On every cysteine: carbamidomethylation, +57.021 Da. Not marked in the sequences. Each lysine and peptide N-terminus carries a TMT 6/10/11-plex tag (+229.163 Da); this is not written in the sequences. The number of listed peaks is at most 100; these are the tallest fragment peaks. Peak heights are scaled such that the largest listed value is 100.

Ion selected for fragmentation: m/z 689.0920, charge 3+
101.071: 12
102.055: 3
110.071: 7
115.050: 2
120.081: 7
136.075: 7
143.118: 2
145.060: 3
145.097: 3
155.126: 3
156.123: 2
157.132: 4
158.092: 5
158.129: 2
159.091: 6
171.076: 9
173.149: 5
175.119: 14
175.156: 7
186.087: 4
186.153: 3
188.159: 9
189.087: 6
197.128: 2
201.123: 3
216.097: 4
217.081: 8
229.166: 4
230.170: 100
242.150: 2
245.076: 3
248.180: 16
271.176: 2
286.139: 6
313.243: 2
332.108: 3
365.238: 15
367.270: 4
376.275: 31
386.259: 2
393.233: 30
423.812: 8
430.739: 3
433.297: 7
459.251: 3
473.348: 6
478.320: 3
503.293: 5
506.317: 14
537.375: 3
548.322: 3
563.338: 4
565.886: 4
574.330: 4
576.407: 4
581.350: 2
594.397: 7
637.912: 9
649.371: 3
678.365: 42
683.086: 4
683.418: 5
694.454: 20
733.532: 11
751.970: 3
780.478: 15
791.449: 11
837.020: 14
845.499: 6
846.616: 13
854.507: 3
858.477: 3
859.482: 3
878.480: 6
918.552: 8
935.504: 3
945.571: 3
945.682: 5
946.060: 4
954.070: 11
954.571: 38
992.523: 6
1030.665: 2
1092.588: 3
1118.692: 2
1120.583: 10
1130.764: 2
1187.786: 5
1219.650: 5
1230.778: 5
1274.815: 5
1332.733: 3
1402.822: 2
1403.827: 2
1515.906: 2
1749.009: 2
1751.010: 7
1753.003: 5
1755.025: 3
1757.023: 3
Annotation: 376.275 [y1] | 733.532 [y2] | 367.270 [y2^2] | 846.616 [y3] | 423.812 [y3^2] | 945.682 [y4] | 473.348 [y4^2] | 537.375 [y5^2] | 1130.764 [y6] | 565.886 [y6^2] | 1187.786 [y7] | 594.397 [y7^2] | 1274.815 [y8] | 637.912 [y8^2] | 694.454 [y9^2] | 751.970 [y10^2] | 780.478 [y11^2] | 837.020 [y12^2] | 393.233 [b1] | 506.317 [b2] | 563.338 [b3] | 678.365 [b4] | 791.449 [b5] | 878.480 [b6] | 935.504 [b7] | 992.523 [b8] | 1120.583 [b9] | 1219.650 [b10] | 1332.733 [b11] | 845.499 [b12^2] | 365.238 [a1] | 478.320 [a2] | 1092.588 [a9] | 683.086 [precursor-18^3] | 683.418 [precursor-17^3] | 115.050 [int. GG] | 145.060 [int. SG] | 158.092 [int. GQ-28] | 186.087 [int. GQ] | 201.123 [int. LS] | 286.139 [int. LGD] | 101.071 [Imm-Q] | 136.075 [Imm-Y] | 230.170 [tag ion]
Assignment: YLGDLSGGQVLKK
Confidence: 0.99
Runners-up: none
Chemical formula: C86[13C]12H164N19[15N]3O25 | Error: -0.5 ppm | Protein match: Heme oxygenase 1 (Hmox1, P14901) | Location: 137-149 | Protein's organism: Mus musculus | Observed mass: 2064.254 Da | Residues the ladder does not order: none

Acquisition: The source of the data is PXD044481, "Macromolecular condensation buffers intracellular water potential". The specimen is from Mus musculus. Recorded for this sample: material: primary lung fibroblasts; tmt channels: control, hypoosmotic, hyperosmotic, low temperature, high temperature (duplicates) mixed in one run. Enzyme: trypsin. Fragment spectra were generated by HCD and measured on Q Exactive.